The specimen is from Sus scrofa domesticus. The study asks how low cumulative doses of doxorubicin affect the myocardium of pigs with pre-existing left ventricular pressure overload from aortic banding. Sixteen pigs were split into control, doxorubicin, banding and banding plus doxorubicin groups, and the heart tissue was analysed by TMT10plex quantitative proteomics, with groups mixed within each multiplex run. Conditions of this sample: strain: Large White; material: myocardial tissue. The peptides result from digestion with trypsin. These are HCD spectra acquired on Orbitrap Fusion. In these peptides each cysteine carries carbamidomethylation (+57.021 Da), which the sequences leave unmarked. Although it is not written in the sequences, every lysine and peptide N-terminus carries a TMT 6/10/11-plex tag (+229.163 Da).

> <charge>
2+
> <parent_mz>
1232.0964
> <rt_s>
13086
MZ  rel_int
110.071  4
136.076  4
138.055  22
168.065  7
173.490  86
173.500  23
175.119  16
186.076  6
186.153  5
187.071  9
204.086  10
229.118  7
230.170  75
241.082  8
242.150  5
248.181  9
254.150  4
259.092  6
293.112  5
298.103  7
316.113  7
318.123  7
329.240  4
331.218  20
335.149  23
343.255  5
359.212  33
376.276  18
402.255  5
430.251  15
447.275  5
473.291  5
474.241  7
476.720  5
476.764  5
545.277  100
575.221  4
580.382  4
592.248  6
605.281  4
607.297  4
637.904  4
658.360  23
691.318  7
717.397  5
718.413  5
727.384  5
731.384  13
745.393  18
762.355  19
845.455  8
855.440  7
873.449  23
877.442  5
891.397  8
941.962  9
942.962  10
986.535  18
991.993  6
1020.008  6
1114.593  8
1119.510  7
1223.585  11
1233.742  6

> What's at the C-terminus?
R = arginine.

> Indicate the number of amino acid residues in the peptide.
The peptide is 19 residues long.

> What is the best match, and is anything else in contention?
EADLSQLQTEVEEAVQECR, probability 99%

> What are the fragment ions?
175.119 (y1 +R); 335.149 (y2 +C); 592.248 (y4 +QE); 691.318 (y5 +V); 762.355 (y6 +A); 891.397 (y7 +E); 1119.510 (y9 +VE); 359.212 (b1 +E); 430.251 (b2 +A); 545.277 (b3 +D); 658.360 (b4 +L); 745.393 (b5 +S); 873.449 (b6 +Q); 986.535 (b7 +L); 1114.593 (b8 +Q); 318.123 (y2-NH3); 575.221 (y4-NH3); 727.384 (b5-H2O); 855.440 (b6-H2O); 331.218 (a1); 402.255 (a2); 717.397 (a5); 845.455 (a6); 1223.585 (precursor-NH3(2+)); 187.071 (int(AD)); 229.118 (int(DL)); 241.082 (int(EE-H2O)); 242.150 (int(QL)); 259.092 (int(EE)); 230.170 (intact tag)